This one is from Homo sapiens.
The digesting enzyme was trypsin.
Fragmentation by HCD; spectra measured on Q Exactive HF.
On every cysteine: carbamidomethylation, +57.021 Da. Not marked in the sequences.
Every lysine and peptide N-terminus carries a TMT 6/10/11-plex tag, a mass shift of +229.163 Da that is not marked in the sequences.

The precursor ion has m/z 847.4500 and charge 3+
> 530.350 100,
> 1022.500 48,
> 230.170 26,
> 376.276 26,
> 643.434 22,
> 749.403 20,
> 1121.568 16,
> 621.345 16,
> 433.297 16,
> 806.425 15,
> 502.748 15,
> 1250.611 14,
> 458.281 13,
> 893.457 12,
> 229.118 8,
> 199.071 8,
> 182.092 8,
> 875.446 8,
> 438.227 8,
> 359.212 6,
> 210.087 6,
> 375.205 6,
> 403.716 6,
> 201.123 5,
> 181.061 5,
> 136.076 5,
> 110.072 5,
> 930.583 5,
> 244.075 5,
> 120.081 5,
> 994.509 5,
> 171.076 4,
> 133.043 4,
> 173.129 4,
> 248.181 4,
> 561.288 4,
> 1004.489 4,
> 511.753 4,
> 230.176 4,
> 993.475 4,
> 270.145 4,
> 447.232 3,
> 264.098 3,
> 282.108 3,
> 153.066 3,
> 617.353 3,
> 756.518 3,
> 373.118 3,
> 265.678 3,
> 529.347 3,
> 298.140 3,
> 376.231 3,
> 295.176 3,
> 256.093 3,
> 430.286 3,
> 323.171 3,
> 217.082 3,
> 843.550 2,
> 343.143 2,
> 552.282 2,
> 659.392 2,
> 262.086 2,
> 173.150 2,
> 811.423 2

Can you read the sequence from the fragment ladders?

From precursor m/z 847.4500 and charge 3+, the neutral mass comes to 2539.328 Da.

y-ion ladder, read starting at the C-terminus, from H2O plus a proton (19.018):
y1 376.276: +357.258 = K(+229.16)
y2 433.297: +57.021 = G
y3 530.350: +97.053 = P
y4 643.434: +113.084 = L/I
y5 756.518: +113.084 = L/I
y6 843.550: +87.032 = S
y7 930.583: +87.033 = S
Difference between MH+ and the last y ion: 1609.75 = an unread stretch

b-ion series, N-terminus onward, starting at 1.007 (a proton):
b1 359.212: +358.205 = E with the terminal +229.16
b2 458.281: +99.069 = V
b3 621.345: +163.064 = Y
b4 749.403: +128.058 = Q
b5 806.425: +57.022 = G
b6 893.457: +87.032 = S
b7 1022.500: +129.043 = E
b8 1121.568: +99.068 = V
b9 1250.611: +129.043 = E

Given the precursor mass, the b ion at 1250.611 and the y ion at 930.583 break bonds that are 360.15 apart: an unread stretch

Partial sequence: EVYQGSEVE[gap 360.15]SSLLPGK. L stands for leucine or isoleucine, which have the same mass.

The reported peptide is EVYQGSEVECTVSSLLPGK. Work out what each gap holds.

360.15: C[Carbamidomethyl]TV, 360.147 by calculation
Whole peptide: calculated 2539.325 Da, measured 2539.328.

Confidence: near certain
Fragment assignments:
376.28,y1
433.30,y2
530.35,y3
265.68,y3^2
643.43,y4
756.52,y5
843.55,y6
930.58,y7
359.21,b1
458.28,b2
621.35,b3
749.40,b4
806.43,b5
893.46,b6
1022.50,b7
1121.57,b8
1250.61,b9
875.45,b6-18
1004.49,b7-18
430.29,a2
994.51,a7
173.13,int. TV-28
199.07,int. SE-18
201.12,int. TV
217.08,int. SE
229.12,int. EV
244.08,int. CT-18
262.09,int. CT
133.04,imm(C(cam))
136.08,imm(Y)
230.17,whole tag